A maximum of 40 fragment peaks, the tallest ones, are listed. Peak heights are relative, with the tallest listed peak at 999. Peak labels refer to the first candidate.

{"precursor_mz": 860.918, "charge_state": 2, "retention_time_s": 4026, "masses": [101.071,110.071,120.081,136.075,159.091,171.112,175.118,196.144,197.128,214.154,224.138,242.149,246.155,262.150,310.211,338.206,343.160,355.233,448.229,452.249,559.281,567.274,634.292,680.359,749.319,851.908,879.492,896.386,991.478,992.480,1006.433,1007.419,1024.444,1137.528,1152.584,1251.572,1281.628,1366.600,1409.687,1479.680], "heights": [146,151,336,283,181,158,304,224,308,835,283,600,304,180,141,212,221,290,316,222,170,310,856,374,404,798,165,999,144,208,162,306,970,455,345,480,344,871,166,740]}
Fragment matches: 175.118 = y1+ | 262.150 = y2+ | 448.229 = y3+ | 634.292 = y5+ | 749.319 = y6+ | 896.386 = y7+ | 1024.444 = y8+ | 1137.528 = y9+ | 1251.572 = y10+ | 1366.600 = y11+ | 1479.680 = y12+ | 242.149 = b2+ | 355.233 = b3+ | 1006.433 = y8-H2O+ | 1007.419 = y8-NH3+ | 224.138 = b2-H2O+ | 338.206 = b3-NH3+ | 452.249 = b4-H2O+ | 567.274 = b5-NH3+ | 680.359 = b6-NH3+ | 101.071 = a1+ | 214.154 = a2+ | 851.908 = precursor-H2O++ | 343.160 = internal-LDN | 120.081 = immonium F | 159.091 = immonium W
Assignment: QLLDNLQFDGEWSR
Confidence: 99%
Chemical formula: C76H113N21O25
Share of listed intensity explained: 79%
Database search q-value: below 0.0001
Protein: VWFA domain-containing protein (LOC116307829, A0A6P8J883)
Location: 171-184
Neutral mass: 1719.821 Da

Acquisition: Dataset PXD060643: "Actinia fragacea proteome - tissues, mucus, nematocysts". Sample: Actinia fragacea. The sample: material: nematocysts; extract: SDT buffer protein extract, trypsin digest. The protease used was trypsin. Which instrument? Q Exactive HF.